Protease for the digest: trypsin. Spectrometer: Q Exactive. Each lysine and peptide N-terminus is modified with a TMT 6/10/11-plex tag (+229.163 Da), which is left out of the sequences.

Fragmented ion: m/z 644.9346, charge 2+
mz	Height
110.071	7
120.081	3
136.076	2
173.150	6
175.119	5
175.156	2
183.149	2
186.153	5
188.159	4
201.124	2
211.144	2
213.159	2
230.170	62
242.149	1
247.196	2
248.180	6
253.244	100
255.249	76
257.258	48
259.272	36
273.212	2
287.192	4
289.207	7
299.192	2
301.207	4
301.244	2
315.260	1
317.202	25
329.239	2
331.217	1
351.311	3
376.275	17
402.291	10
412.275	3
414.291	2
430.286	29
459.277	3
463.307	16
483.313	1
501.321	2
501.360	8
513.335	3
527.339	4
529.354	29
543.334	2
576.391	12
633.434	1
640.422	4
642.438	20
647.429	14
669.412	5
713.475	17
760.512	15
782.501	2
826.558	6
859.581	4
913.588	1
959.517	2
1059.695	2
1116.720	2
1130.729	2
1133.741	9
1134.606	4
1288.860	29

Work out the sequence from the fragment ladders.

In neutral form, the 2+ precursor at m/z 644.9346 has a mass of 1287.855 Da.

For the y series, read from the C-terminus and start from water plus a proton (19.018):
y1 376.275: +357.257 = K(+229.16)
y2 463.307: +87.032 = S
y3 576.391: +113.084 = L/I
y4 647.429: +71.038 = A
y5 760.512: +113.083 = L/I
y6 859.581: +99.069 = V
Intact peptide (MH+) less the final y ion: 429.28 = maybe L/I + S, or T + V, after taking off the terminal +229.16; order not shown

Series: b; read from: N-terminus; start: a proton (1.007):
b1 317.202: +316.195 = S with the terminal +229.16
b2 430.286: +113.084 = L/I
b3 529.354: +99.068 = V
b4 642.438: +113.084 = L/I
b5 713.475: +71.037 = A
b6 826.558: +113.083 = L/I
b7 913.588: +87.030 = S
Remainder from the last b ion to MH+ minus water: 357.26 = K(+229.16)

Peptide: SLVLALSK | calculated mass: 1287.853 Da. The ladders do not distinguish L from I.

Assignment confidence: 99%
Matched peaks: whole tag (230.17), a(1) (289.21), b(1) (317.20), y(1) (376.28), a(2) (402.29), b(2)-18 (412.28), b(2) (430.29), y(2) (463.31), a(3) (501.36), b(3) (529.35), y(3) (576.39), b(4) (642.44), y(4) (647.43), b(5) (713.48), y(5) (760.51), b(6) (826.56), y(6) (859.58), b(7) (913.59), parent (1288.86)